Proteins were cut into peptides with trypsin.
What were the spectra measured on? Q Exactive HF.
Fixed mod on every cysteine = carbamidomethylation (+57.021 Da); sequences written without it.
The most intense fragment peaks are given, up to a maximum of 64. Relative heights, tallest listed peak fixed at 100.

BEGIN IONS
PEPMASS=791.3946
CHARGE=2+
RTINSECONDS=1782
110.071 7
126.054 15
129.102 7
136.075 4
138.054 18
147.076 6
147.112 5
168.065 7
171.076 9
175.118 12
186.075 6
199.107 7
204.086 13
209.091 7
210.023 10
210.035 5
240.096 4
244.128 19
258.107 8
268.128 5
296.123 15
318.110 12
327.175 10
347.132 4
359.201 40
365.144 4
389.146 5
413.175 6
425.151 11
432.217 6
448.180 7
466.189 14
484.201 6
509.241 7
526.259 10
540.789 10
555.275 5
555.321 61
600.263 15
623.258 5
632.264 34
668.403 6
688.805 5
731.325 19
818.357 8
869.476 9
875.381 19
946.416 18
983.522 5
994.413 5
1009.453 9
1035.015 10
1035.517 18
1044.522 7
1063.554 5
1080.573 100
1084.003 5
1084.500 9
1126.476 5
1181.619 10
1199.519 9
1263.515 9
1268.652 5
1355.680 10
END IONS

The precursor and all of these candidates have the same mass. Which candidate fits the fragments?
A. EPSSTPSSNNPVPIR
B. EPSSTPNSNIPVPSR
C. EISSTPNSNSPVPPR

Final answer: B, EPSSTPNSNIPVPSR. Matching the b and y ions to the spectrum gives 7 for A, 11 for B and 1 for C.

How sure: very strong
Fragment ions: 175.118 -> y1; 359.201 -> y3; 555.321 -> y5; 668.403 -> y6; 869.476 -> y8; 983.522 -> y9; 1080.573 -> y10; 540.789 -> y10++; 1181.619 -> y11; 1268.652 -> y12; 1355.680 -> y13; 1063.554 -> y10-NH3; 209.091 -> b2-H2O; 296.123 -> b3-H2O; 484.201 -> b5-H2O; 1009.453 -> b10-H2O; 199.107 -> a2; 413.175 -> int(PNSN); 526.259 -> int(PNSNI)